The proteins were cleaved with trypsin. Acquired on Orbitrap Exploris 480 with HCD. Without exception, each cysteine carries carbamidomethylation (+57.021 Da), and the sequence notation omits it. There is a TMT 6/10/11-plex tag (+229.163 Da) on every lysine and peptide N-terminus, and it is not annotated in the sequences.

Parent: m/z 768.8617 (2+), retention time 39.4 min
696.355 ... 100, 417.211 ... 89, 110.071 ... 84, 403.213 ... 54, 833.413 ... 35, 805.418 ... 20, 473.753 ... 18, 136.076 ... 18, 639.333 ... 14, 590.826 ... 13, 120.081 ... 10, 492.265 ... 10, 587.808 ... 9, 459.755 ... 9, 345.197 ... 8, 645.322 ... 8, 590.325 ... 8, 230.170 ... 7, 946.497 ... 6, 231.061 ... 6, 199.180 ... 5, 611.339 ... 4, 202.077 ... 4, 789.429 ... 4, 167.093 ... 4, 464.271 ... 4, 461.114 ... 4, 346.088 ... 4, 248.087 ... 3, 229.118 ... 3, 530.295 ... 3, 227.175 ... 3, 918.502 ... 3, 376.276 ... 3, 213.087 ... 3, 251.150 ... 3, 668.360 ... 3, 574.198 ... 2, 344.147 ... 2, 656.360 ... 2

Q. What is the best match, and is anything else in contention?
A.
* DFFGHLLDDND | high

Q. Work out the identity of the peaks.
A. 248.087: y2; 345.197: b1; 492.265: b2; 639.333: b3; 696.355: b4; 833.413: b5; 417.211: b5++; 946.497: b6; 473.753: b6++; 530.295: b7++; 587.808: b8++; 645.322: b9++; 231.061: y2-NH3; 346.088: y3-NH3; 461.114: y4-NH3; 574.198: y5-NH3; 464.271: a2; 611.339: a3; 668.360: a4; 805.418: a5; 918.502: a6; 199.180: internal-LL-CO; 227.175: internal-LL; 229.118: internal-LD; 251.150: internal-HL; 344.147: internal-LDD; 110.071: imm(H); 120.081: imm(F); 230.170: cleaved tag

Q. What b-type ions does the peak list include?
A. b1, b2, b3, b4, b5, b6, b7, b8 and b9.

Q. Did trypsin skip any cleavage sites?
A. Missed cleavages: none.